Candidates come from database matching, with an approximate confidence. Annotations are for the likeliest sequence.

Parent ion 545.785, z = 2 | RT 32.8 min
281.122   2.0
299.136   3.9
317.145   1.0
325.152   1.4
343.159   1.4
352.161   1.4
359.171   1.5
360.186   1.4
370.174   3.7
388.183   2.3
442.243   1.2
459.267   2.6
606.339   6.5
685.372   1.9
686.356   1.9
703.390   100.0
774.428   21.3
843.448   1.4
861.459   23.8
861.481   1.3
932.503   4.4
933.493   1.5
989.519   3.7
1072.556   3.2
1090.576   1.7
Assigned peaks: 299.136 b4-H2O+, 317.145 b4+, 359.171 internal-PFN, 360.186 a5+, 370.174 b5-H2O+, 388.183 b5+, 442.243 y4-NH3+, 459.267 y4+, 606.339 y5+, 686.356 y6-NH3+, 703.390 y6+, 774.428 y7+, 843.448 y8-H2O+, 861.459 y8+, 932.503 y9+, 989.519 y10+
Potential peptides:
1) TGASAPFNLGR	99%
Formula: C47H75N15O15 | Theoretical neutral mass: 1089.5567 Da | Cleavages seen: 7 of 10 | Protein match: Zinc metalloprotease (D1632_04510, A0A3M7LD45) | Precursor neutral mass: 1089.555 Da | Order taken from the database: N8-R11

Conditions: The material is from Chryseobacterium nematophagum. The sample: material: culture supernatant (secreted proteins); genotype: wild type; time: overnight culture; extract: TCA precipitation. enzyme=trypsin. What were the spectra measured on? timsTOF HT.